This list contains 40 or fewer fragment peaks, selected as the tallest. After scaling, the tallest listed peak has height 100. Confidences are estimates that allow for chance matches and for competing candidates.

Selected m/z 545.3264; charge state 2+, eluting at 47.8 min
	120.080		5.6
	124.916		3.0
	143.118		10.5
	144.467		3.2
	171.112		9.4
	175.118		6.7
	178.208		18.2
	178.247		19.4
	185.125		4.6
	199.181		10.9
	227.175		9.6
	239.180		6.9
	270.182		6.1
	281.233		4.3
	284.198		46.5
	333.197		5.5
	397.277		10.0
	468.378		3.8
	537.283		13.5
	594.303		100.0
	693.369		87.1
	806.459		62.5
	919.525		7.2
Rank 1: GLILVGGFGTR [near certain]
Modifications: none | Molecular formula: C50H84N14O13 | Monoisotopic mass: 1088.6342 Da | Precursor mass error: +3.7 ppm | Cleavages seen: 6 of 10 | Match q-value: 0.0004 | Source protein: Uncharacterized protein (I4F81_007664, A0ACC3C486) | Position in protein: 3-13
Matched peaks:
	120.080		5.6 [imm(F)]
	124.916		3.0 [?]
	143.118		10.5 [a2]
	144.467		3.2 [?]
	171.112		9.4 [b2]
	175.118		6.7 [y1]
	178.208		18.2 [?]
	178.247		19.4 [?]
	185.125		4.6 [?]
	199.181		10.9 [internal LI-CO]
	227.175		9.6 [internal LI]
	239.180		6.9 [?]
	270.182		6.1 [internal LVG]
	281.233		4.3 [?]
	284.198		46.5 [b3]
	333.197		5.5 [?]
	397.277		10.0 [b4]
	468.378		3.8 [?]
	537.283		13.5 [y5]
	594.303		100.0 [y6]
	693.369		87.1 [y7]
	806.459		62.5 [y8]
	919.525		7.2 [y9]

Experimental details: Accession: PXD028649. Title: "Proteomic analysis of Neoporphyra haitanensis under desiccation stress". Taxonomy: Pyropia haitanensis. The study asks how the intertidal red alga Neoporphyra haitanensis responds at the protein level to desiccation and rehydration cycling. Thalli were air-dried to set relative water contents and then rehydrated. These runs compare fully hydrated thalli with thalli dried to 5% relative water content, using label-free proteomics. The sample was digested using trypsin. Precursors were fragmented using HCD; instrument: Orbitrap Fusion Lumos.